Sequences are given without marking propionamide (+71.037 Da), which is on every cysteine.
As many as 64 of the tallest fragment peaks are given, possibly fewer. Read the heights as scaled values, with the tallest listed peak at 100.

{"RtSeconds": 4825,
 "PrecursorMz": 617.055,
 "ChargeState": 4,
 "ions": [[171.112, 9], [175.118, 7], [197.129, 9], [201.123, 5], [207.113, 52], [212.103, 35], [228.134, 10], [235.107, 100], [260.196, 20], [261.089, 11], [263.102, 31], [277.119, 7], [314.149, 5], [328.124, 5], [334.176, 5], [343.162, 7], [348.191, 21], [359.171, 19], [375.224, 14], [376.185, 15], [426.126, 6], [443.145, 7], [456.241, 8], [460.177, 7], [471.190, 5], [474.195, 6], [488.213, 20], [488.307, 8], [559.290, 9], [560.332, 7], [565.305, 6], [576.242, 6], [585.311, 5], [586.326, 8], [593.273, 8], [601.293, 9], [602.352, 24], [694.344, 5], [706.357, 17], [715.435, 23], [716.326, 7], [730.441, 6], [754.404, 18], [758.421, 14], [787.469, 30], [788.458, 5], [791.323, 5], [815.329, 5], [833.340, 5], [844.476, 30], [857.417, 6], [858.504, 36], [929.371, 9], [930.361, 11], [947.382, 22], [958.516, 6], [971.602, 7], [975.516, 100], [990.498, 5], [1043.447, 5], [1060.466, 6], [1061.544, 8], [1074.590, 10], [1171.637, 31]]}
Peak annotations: 260.196 y2 +LK | 375.224 y3 +D | 488.307 y4 +L | 602.352 y5 +N | 715.435 y6 +I | 844.476 y7 +E | 975.516 y8 +M | 1074.590 y9 +V | 1171.637 y10 +P | 586.326 y10^2 | 235.107 b2 +AY | 348.191 b3 +I | 559.290 b5 +PN | 706.357 b6 +F | 207.113 a2 | 197.129 int. PV | 212.103 int. PN | 228.134 int. IN | 261.089 int. ME | 277.119 int. FE | 343.162 int. NLD | 359.171 int. PNF | 488.213 int. PNFE
ID: AYIPNFESGSNNPVMEINLDLK, probability 99%
Modifications: none | Molecular formula: C109H169N27O36S | Calculated monoisotopic mass: 2464.1944 Da | Explained intensity: 60% | Backbone bonds with an ion: 13 of 21 | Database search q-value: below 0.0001 | Source protein: Low-density lipoprotein receptor-related protein 2 (LRP2, F1N6H1) | Location: 4115-4136 | Observed mass: 2464.191 Da
Likely interfering peptide: DFLAGGIAAAISK (2+, m/z 617.35): 263.102 b2 | 376.185 b3 | 730.441 y8 | 787.469 y9 | 858.504 y10

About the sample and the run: Sample from Bos taurus. Recorded for this sample: strain: German Holstein; material: kidney cortex and medulla; medium: total mixed ration, 15% crude protein. Proteolytic enzyme: trypsin. The mass spectrometer used for acquisition was Q Exactive HF.